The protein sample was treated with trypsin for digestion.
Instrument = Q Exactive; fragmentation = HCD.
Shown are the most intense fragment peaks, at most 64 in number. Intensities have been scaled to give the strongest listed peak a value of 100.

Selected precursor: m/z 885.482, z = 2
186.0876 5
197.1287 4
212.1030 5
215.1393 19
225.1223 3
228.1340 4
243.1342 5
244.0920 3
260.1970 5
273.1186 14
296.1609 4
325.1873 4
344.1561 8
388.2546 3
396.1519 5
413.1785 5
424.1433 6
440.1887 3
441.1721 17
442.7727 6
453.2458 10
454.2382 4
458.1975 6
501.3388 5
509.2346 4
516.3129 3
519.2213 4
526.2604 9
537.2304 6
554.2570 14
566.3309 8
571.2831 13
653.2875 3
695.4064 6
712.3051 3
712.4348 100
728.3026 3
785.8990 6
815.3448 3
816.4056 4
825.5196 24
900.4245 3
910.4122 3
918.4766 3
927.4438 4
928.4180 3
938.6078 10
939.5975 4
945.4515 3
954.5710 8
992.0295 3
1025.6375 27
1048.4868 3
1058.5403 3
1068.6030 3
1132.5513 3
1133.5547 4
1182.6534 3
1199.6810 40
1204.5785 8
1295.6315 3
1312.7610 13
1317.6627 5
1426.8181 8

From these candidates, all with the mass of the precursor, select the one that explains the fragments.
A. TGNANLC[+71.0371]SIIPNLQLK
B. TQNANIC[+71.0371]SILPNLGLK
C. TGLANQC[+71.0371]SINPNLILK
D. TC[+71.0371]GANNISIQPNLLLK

Select A (TGNANLC[+71.0371]SIIPNLQLK).

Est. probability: 90%
Interpreted peaks: 260.1970 = y(2); 388.2546 = y(3); 501.3388 = y(4); 712.4348 = y(6); 825.5196 = y(7); 938.6078 = y(8); 1025.6375 = y(9); 1199.6810 = y(10); 1312.7610 = y(11); 1426.8181 = y(12); 273.1186 = b(3); 344.1561 = b(4); 458.1975 = b(5); 571.2831 = b(6); 945.4515 = b(9); 1058.5403 = b(10); 695.4064 = y(6)-NH3; 1182.6534 = y(10)-NH3; 440.1887 = b(5)-H2O; 441.1721 = b(5)-NH3; 554.2570 = b(6)-NH3; 728.3026 = b(7)-NH3; 815.3448 = b(8)-NH3; 927.4438 = b(9)-H2O; 928.4180 = b(9)-NH3; 186.0876 = int NA; 212.1030 = int PN; 228.1340 = int NL; 325.1873 = int IPN; 453.2458 = int PNLQ; 566.3309 = int PNLQL